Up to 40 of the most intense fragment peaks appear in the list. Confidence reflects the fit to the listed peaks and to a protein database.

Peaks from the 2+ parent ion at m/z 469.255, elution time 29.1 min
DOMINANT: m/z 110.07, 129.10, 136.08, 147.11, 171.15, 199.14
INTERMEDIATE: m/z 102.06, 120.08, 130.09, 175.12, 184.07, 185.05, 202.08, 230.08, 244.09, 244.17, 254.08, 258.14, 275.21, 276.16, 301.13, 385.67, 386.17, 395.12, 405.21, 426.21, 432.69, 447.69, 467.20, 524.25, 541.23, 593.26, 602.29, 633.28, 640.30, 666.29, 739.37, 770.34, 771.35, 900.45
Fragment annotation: 129.10 y1-H2O | 130.09 y1-NH3 | 147.11 y1 | 171.15 a2 | 199.14 b2 | 275.21 y2 | 395.12 int(DC(triox)K) | 541.23 y4 | 640.30 y5 | 739.37 y6
Proposed sequence: VVVVDC(triox)KK
Probability correct: 0.90
Modifications: trioxidation on C6 | Chemical formula: C39H72N10O14S | Calculated monoisotopic mass: 936.4950 Da | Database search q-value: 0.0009 | From protein: Mitochondrial import inner membrane translocase subunit TIM50 (Timm50, Q9D880) | Stretches of unproven order: D5-C6

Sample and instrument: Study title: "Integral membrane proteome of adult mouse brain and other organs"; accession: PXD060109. The sample was obtained from Mus musculus. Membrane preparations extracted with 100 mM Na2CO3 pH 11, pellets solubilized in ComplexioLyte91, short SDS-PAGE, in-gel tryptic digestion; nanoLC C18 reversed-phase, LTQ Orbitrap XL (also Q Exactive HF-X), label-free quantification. Sample details: genotype: wild type; material: kidney; extract: integral membrane fraction (carbonate-extracted); time: adult. Enzymatic digestion was performed using trypsin.